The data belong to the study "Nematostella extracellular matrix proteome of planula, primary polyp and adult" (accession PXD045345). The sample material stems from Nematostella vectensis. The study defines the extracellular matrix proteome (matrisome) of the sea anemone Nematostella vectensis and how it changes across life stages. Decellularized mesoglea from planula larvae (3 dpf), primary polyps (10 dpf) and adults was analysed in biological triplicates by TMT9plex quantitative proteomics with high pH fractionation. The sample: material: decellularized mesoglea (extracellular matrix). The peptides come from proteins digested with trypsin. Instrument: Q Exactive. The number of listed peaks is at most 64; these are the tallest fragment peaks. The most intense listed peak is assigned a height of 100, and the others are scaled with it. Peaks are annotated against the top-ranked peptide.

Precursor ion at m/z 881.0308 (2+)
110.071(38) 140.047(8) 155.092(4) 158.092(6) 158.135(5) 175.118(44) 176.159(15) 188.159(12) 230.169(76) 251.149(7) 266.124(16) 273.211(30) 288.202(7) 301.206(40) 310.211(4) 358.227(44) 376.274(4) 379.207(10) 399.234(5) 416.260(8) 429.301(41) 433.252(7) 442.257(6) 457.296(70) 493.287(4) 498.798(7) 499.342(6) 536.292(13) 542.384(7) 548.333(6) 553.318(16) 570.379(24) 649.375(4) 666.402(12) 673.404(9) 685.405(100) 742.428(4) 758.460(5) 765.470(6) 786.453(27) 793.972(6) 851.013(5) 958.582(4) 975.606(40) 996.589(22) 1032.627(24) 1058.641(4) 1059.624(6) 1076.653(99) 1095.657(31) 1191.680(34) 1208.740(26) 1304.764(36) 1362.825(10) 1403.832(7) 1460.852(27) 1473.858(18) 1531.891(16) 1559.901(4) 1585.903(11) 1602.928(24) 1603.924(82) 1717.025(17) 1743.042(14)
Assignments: y(1) (175.12); y(2) (288.20); y(3) (416.26); y(4) (553.32); y(5) (666.40); y(6) (765.47); y(8) (975.61); y(9) (1076.65); y(10) (1191.68); y(11) (1304.76); y(12) (1403.83); y(13) (1460.85); b(1) (301.21); b(2) (358.23); b(3) (457.30); b(4) (570.38); b(5) (685.41); b(6) (786.45); b(8) (996.59); b(9) (1095.66); b(10) (1208.74); b(11)++ (673.40); b(12) (1473.86); b(13)++ (793.97); y(1)-NH3 (158.09); y(3)-NH3 (399.23); y(4)-NH3 (536.29); y(5)-NH3 (649.38); y(8)-NH3 (958.58); y(9)-H2O (1058.64); y(9)-NH3 (1059.62); a(1) (273.21); a(3) (429.30); a(4) (542.38); a(6) (758.46); IH internal (251.15); HQ internal (266.12); PLV internal (310.21); IHQ internal (379.21); imm(H) (110.07); whole tag (230.17)
Best match: [+229.1629]-AGVIDTPLVIHQLR (99%)
Chemical formula: C77[13C]4H138N21[15N]O21; Theoretical neutral mass: 1760.0511 Da; Precursor error: -2.3 ppm; Explained intensity: 78%; Backbone bonds with an ion: 12 of 13; Protein: Myosin motor domain-containing protein (NEMVEDRAFT_v1g4553, A7RUF9)